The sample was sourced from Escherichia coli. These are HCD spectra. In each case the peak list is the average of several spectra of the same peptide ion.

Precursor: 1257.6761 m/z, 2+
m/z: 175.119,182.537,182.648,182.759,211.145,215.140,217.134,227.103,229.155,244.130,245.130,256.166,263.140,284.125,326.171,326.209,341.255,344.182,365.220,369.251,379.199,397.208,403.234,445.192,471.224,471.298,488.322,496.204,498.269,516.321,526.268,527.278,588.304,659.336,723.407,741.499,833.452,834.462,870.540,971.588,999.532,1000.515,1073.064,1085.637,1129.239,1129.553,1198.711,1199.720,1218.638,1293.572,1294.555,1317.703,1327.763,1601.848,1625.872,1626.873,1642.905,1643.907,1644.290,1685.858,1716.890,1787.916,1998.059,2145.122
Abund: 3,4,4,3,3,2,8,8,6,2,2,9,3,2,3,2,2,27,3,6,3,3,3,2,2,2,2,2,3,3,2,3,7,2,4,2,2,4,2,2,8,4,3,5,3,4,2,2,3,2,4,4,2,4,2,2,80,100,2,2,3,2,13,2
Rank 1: AALLF(+0.98)PLADANVVSEDVLRESVGK
Confidence: fairly confident, 90%
Also possible: -
Calculated mass: 2513.3377 Da | Explained intensity: 13% | Bond coverage: 8 of 23 | Protein: GTP pyrophosphokinase (relA, P0AG20) | Location: 78-101 | Taxon: Escherichia coli | Residues whose order the peaks leave open: A1-L3, P6-L7, A10-V12, S14-K24
Identified fragments:
y19: 1998.059
b3: 256.166
y19^2+: 999.532
b4: 369.251
y15: 1601.848
y12: 1317.703
y11: 1218.638
y16: 1716.890
y17: 1787.916
a4: 341.255